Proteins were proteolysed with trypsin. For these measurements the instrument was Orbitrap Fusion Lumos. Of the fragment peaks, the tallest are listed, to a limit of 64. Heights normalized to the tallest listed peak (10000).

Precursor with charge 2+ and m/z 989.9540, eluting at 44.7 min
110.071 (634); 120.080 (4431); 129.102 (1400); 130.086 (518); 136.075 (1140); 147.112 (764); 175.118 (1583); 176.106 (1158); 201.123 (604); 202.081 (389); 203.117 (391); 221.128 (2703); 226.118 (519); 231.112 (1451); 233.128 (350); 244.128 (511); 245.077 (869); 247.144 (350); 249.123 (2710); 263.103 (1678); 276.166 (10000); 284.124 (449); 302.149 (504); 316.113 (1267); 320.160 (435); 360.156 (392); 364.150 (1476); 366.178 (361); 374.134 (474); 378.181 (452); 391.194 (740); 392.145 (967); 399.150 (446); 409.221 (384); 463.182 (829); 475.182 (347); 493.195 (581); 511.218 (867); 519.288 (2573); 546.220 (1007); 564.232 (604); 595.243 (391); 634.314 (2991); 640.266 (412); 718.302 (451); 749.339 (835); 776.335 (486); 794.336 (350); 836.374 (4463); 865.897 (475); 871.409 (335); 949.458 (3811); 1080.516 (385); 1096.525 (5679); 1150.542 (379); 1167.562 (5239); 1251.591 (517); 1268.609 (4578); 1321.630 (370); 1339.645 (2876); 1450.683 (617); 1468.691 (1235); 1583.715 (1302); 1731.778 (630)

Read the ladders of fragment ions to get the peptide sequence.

The precursor, m/z 989.9540 with charge state 2+, has neutral mass 1977.893 Da.

From the C-terminus, the y series, with water plus one proton (19.018) as its origin:
y1 175.118: +156.100 = R
y2 276.166: +101.048 = T
y3 391.194: +115.028 = D
y4 519.288: +128.094 = K
y5 634.314: +115.026 = D
y6 749.339: +115.025 = D
y7 836.374: +87.035 = S
y8 949.458: +113.084 = L/I
y9 1096.525: +147.067 = F
y10 1167.562: +71.037 = A
y11 1268.609: +101.047 = T
y12 1339.645: +71.036 = A
y13 1468.691: +129.046 = E
y14 1583.715: +115.024 = D
Remaining mass between the last y ion and MH+: 395.19 = an unread stretch

b series, N-terminal end first, starting from the mass of a proton (1.007):
b2 249.123: +248.116 = a gap, perhaps F + T
b4 511.218: +262.095 = a gap, perhaps D + F, or M + M
b5 640.266: +129.048 = E

b 249.123 plus y 1583.715 differs from the neutral mass plus two protons by 147.07 = F

Together the steps give <gap 248.116>FDEATAFLSDDKDTR, with each open stretch written as its mass. L = Leu or Ile.

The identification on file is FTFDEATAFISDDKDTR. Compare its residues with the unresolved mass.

248.116: FT, 248.116 by calculation
Whole peptide: calculated 1977.896 Da, measured 1977.893.

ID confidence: near certain, 99%
Fragment annotation: {"y1 +R": 175.12, "y2 +T": 276.17, "y3 +D": 391.19, "y4 +K": 519.29, "y5 +D": 634.31, "y6 +D": 749.34, "y7 +S": 836.37, "y8 +I": 949.46, "y9 +F": 1096.53, "y10 +A": 1167.56, "y11 +T": 1268.61, "y12 +A": 1339.65, "y13 +E": 1468.69, "y14 +D": 1583.72, "y15^2 +F": 865.90, "b2 +FT": 249.12, "b4 +FD": 511.22, "b5 +E": 640.27, "y10-17": 1150.54, "y11-17": 1251.59, "y12-18": 1321.63, "y13-18": 1450.68, "b2-18": 231.11, "b3-18": 378.18, "b7-18": 794.34, "a2": 221.13, "int IS": 201.12, "int DK": 244.13, "int DE": 245.08, "int FD": 263.10, "int TAF-18": 302.15, "int DEA": 316.11, "int TAF": 320.16, "int TFD": 364.15, "int FDE-18": 374.13, "int FDE": 392.15, "int FDEA": 463.18, "int TFDE": 493.20, "immonium F": 120.08}